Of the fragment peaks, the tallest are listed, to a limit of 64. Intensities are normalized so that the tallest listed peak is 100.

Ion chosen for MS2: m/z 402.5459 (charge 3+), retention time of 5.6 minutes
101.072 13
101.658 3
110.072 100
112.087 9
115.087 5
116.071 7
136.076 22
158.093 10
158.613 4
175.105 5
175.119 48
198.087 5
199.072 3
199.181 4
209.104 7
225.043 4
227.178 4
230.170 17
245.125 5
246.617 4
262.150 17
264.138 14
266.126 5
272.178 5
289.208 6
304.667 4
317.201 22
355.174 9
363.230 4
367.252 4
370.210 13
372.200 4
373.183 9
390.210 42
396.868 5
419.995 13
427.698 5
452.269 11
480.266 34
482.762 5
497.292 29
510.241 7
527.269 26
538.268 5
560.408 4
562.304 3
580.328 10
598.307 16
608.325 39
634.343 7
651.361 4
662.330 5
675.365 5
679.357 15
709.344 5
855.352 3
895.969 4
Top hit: (tmt)-SYQAHQSR (confident, 99%)
Mods: a TMT 6/10/11-plex tag on the N-terminus
Molecular formula: C48[13C]4H81N16[15N]O16
Theoretical neutral mass: 1204.6152 Da
Precursor mass error: +0.6 ppm
Intensity explained: 76%
Order not fixed by the main ion series: none
What each peak is: 175.119 = y1 | 262.150 = y2 | 390.210 = y3 | 527.269 = y4 | 264.138 = y4(2+) | 598.307 = y5 | 317.201 = b1 | 480.266 = b2 | 608.325 = b3 | 679.357 = b4 | 158.093 = y1-NH3 | 245.125 = y2-NH3 | 372.200 = y3-H2O | 373.183 = y3-NH3 | 510.241 = y4-NH3 | 709.344 = y6-NH3 | 355.174 = y6-NH3(2+) | 662.330 = b4-NH3 | 289.208 = a1 | 452.269 = a2 | 580.328 = a3 | 396.868 = parent-NH3(3+) | 209.104 = int(AH) | 266.126 = int(HQ) | 101.072 = imm. Q | 110.072 = imm. H | 112.087 = imm. R-NH3 | 136.076 = imm. Y | 230.170 = cleaved tag

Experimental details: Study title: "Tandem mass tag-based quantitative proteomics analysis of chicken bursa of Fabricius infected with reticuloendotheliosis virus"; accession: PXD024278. The sample under study is from Gallus gallus. The study examines how reticuloendotheliosis virus infection changes the proteome of the chicken bursa of Fabricius over time. Uninfected control chickens were compared with chickens 7, 14, 21 and 28 days after intraperitoneal infection, three chickens per group, using TMT labelling with all groups pooled in each multiplexed set. Recorded for this sample: strain: specific-pathogen-free chicken; material: bursa of Fabricius; fraction: 5. Proteins were digested with trypsin. Fragment spectra were generated by HCD and measured on Q Exactive Plus.